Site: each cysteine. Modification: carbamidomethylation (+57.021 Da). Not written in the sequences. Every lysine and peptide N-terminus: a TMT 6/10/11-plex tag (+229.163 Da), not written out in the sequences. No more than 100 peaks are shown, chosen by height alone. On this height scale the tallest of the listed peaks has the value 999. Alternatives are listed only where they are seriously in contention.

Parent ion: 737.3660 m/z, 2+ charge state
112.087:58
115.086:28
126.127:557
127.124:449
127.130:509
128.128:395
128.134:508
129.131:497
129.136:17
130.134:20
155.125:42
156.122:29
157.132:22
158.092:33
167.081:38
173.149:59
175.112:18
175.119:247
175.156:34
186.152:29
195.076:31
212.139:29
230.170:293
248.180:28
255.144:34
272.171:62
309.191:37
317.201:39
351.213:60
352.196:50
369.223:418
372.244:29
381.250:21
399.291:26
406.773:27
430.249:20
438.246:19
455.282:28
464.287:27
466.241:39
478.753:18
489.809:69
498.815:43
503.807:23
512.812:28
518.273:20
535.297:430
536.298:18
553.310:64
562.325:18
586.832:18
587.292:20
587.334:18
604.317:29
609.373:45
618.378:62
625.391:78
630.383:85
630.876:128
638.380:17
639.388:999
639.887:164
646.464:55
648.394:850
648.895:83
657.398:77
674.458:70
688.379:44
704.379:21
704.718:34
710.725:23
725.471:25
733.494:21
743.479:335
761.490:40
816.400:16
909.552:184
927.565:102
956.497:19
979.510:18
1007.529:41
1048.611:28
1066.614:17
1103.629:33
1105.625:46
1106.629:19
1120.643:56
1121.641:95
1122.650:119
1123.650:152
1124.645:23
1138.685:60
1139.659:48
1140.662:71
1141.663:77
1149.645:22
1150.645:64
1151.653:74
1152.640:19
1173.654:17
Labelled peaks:
112.087	imm R-NH3
126.127	reporter ion
127.124	reporter ion
127.130	reporter ion
128.128	reporter ion
128.134	reporter ion
129.131	reporter ion
129.136	reporter ion
130.134	reporter ion
158.092	y1-NH3
175.119	y1
230.170	whole tag
255.144	y2-NH3
272.171	y2
317.201	b1
351.213	y3-H2O
352.196	y3-NH3
369.223	y3
438.246	y4-H3PO4
535.297	y5-H3PO4
536.298	y5-H3PO4 M+1
646.464	a2
674.458	b2
688.379	prec-H3PO4^2+
743.479	b3-H3PO4
1007.529	b5-H3PO4
Putative peptide: SKS[Phospho]PS[Phospho]PPR
Confidence: high
Modifications: phosphorylation on S3 and phosphorylation on S5
Calculated monoisotopic mass: 1472.7195 Da
Explained intensity: 51%
Protein: Apoptotic chromatin condensation inducer in the nucleus (ACIN1, Q9UKV3)
Location: 384-391

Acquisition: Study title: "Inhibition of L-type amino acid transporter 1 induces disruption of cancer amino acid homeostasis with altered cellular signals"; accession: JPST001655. The sample originates from Homo sapiens. Experimental condition: material: biliary tract cancer cells; strain: KKU-100; time: 15 min; extract: Fe(III)-IMAC phosphopeptide enrichment. Digest: trypsin. MS/MS acquired on Q Exactive.